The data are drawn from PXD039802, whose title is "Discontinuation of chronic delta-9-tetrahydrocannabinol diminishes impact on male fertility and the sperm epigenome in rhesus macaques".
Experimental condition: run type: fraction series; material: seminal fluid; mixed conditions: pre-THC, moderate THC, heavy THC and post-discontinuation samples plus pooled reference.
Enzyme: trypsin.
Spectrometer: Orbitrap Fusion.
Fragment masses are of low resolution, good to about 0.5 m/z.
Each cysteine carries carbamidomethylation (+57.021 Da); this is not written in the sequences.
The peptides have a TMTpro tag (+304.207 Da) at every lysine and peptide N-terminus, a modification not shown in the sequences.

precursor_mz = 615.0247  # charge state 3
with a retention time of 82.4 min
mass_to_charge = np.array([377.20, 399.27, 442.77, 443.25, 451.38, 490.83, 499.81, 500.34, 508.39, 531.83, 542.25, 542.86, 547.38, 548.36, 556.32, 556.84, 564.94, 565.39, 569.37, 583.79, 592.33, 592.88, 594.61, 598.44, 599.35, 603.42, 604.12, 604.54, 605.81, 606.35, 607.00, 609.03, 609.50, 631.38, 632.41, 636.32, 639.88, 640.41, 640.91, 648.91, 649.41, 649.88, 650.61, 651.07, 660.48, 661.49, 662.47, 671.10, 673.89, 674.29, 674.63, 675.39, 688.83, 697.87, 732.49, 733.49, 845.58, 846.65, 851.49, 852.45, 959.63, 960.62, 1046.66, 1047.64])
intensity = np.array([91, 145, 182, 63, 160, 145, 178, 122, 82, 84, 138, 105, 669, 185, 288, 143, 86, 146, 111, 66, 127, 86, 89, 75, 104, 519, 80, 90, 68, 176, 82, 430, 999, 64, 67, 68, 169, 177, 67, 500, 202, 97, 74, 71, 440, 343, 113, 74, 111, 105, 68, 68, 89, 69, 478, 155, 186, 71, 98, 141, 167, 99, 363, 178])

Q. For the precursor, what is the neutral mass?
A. Neutral mass: 1842.052 Da; formula: (m/z − 1.00728) × 3.

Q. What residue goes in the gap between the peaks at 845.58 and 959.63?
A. A gap of 114.05 fits asparagine (N), residue mass 114.04.

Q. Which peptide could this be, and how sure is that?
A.
* IELHSNIETTLLR [0.99]

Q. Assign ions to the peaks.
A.
y5 603.42
y6 732.49
y7 845.58
y8 959.63
y9 1046.66
y10 2+ 592.33
y11 2+ 648.91
b2 547.38
b3 660.48
b4 2+ 399.27
b5 2+ 442.77
b6 2+ 499.81
b7 2+ 556.32
b6-H2O 2+ 490.83
a3 632.41
p-H2O 3+ 609.03
b2 isotope 548.36
y6 isotope 733.49
y7 isotope 846.65
y8 isotope 960.62
y9 isotope 1047.64

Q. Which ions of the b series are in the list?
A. b2, b3, b4, b5, b6 and b7.

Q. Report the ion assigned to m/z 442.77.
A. Ion: b5 2+. m/z: 442.77. Corresponds to the first 5 residues (IELHS), charge 2+.

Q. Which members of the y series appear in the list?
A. y5, y6, y7, y8, y9, y10 and y11.